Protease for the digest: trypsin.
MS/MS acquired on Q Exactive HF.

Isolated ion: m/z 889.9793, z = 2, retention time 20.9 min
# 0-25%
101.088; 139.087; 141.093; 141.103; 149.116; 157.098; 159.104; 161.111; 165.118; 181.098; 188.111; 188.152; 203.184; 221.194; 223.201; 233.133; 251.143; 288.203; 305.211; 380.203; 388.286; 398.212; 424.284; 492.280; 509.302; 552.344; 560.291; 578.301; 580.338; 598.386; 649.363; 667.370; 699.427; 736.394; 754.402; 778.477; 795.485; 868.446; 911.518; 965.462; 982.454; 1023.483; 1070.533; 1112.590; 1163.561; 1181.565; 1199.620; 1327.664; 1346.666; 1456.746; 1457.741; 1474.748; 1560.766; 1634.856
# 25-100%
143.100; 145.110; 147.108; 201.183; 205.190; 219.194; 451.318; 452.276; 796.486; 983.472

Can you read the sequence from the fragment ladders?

Neutral precursor mass: 1777.944 Da, from m/z 889.9793 at charge 2+.

In the y series, reading runs from the C-terminus and begins at water plus a proton (19.018):
y1 451.318: +432.300 = K(+304.21)
y2 598.386: +147.068 = F
y3 699.427: +101.041 = T
y4 796.486: +97.059 = P
y5 911.518: +115.032 = D
y7 1112.590: +201.072 = maybe N + S; order not shown
y8 1199.620: +87.030 = S
From: last y ion; to: whole peptide (MH+); difference: 579.33 = maybe F + Q, after taking off the terminal +304.21; order not shown

The b ions, taken from the N-terminus, build up from a proton (1.007):
b1 452.276: +451.269 = F with the terminal +304.21
b2 509.302: +57.026 = G
b3 580.338: +71.036 = A
b4 667.370: +87.032 = S
b5 754.402: +87.032 = S
b6 868.446: +114.044 = N
b7 983.472: +115.026 = D
b9 1181.565: +198.093 = maybe P + T; order not shown
Beyond the last b ion, up to the whole peptide (MH+, less water): 579.38 = maybe F + K(+304.21); order not shown

The match is the peptide [iTRAQ8plex]-FGASSNDPTFK[iTRAQ8plex]. Its calculated mass is 1777.946 Da.

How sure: secure, 99%
Peaks accounted for:
- y1, 451.318
- y2, 598.386
- y3, 699.427
- y4, 796.486
- y5, 911.518
- y7, 1112.590
- y8, 1199.620
- b1, 452.276
- b2, 509.302
- b3, 580.338
- b4, 667.370
- b5, 754.402
- b6, 868.446
- b7, 983.472
- b9, 1181.565
- y4-H2O, 778.477
- b4-H2O, 649.363
- b5-H2O, 736.394
- b7-H2O, 965.462
- b9-H2O, 1163.561
- a1, 424.284
- a3, 552.344
- intact tag, 305.211